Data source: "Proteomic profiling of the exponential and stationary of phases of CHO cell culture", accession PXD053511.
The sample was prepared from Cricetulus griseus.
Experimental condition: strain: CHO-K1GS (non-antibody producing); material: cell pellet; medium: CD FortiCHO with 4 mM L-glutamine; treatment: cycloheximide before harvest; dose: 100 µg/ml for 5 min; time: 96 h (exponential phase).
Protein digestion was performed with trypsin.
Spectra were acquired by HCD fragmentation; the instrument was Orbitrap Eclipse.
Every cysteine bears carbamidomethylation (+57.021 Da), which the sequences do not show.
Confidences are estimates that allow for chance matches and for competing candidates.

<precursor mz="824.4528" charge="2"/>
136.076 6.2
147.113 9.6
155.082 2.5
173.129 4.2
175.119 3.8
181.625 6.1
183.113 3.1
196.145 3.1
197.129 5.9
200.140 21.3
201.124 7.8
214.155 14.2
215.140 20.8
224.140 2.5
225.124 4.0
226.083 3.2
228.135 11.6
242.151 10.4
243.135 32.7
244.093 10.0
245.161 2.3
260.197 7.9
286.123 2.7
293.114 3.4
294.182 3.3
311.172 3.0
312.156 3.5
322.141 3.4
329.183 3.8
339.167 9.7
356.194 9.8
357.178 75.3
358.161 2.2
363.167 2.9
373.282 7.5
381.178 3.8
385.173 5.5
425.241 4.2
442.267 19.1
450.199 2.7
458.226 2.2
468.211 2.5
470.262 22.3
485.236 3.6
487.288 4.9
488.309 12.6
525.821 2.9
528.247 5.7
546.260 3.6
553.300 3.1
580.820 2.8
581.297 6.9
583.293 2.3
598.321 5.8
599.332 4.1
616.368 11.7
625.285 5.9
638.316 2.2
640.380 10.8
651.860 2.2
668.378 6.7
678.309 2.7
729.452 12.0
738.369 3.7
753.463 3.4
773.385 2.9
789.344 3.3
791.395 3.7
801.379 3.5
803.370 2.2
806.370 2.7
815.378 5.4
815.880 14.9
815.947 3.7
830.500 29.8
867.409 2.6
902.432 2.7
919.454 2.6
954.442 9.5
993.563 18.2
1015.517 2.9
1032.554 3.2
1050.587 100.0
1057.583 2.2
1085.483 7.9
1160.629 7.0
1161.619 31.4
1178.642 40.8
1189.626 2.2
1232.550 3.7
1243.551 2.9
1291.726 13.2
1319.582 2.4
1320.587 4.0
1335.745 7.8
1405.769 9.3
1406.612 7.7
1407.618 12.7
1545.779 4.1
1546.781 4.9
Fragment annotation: 1050.59 = y9, 357.18 = b3, 1178.64 = y10, 243.14 = b2, 1161.62 = y10-17, 830.50 = y7, 470.26 = b4, 200.14 = int NL-28, 215.14 = a2, 442.27 = a4, 993.56 = y8, 214.16 = int LQ-28, 1291.73 = y11, 488.31 = y4, 729.45 = y6, 616.37 = y5, 228.14 = int NL, 242.15 = int LQ, 244.09 = int EN, 356.19 = int NLQ, 339.17 = b3-18, 147.11 = y1, 1405.77 = y12, 260.20 = y2, 373.28 = y3, 1160.63 = y10-18, 581.30 = b5-17, 136.08 = Y immonium, 598.32 = b5, 225.12 = b2-18, 329.18 = a3, 815.95 = p-17(2+), 485.24 = int ENLQ, 801.38 = b7-17, 322.14 = int GYT, 226.08 = int EN-18, 1015.52 = b9-17, 580.82 = y10-18(2+), 450.20 = int QGYT, 902.43 = b8-17, 919.45 = b8, 638.32 = b6-17, 458.23 = int TLQD
Proposed peptide: LENLQGYTLQDLLK [0.99]
PTMs: none | Precursor error: +1.9 ppm | Matched intensity: 71% | Backbone bonds with an ion: 12 of 13 | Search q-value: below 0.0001 | Stretches of unproven order: L1-E2